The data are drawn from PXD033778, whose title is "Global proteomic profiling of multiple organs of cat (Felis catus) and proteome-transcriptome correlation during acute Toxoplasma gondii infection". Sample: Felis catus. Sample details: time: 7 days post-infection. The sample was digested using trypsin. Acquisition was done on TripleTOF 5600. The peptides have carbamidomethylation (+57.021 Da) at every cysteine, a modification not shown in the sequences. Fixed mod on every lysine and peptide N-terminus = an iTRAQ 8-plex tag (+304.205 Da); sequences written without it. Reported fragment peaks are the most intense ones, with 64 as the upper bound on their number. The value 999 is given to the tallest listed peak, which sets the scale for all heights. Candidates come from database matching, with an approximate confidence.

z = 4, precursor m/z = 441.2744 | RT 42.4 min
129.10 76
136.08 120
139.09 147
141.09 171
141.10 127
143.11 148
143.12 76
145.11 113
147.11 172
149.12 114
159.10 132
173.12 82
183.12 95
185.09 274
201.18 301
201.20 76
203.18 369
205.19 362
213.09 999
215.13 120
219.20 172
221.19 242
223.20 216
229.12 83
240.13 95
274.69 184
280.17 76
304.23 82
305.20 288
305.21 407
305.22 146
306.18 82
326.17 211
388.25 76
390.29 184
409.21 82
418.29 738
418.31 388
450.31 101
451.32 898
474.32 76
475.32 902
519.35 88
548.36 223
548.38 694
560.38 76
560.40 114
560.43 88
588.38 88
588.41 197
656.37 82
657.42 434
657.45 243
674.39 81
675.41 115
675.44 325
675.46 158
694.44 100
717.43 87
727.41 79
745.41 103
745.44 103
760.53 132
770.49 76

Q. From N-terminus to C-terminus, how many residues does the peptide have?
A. 11 amino acid residues.

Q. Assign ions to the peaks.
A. y2 2+ = 274.69; whole tag = 305.21; internal IPD = 326.17; y1 = 451.32; b2 = 475.32; y2 = 548.38; a3 = 560.40; b3 = 588.41; b4-H2O = 657.42; b4 = 675.44

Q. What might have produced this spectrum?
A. LGLSIPDLTPK (98%)

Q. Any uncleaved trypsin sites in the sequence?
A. None.

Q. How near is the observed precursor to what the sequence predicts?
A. That is an error of -10.0 ppm, since the calculated m/z is 441.2788.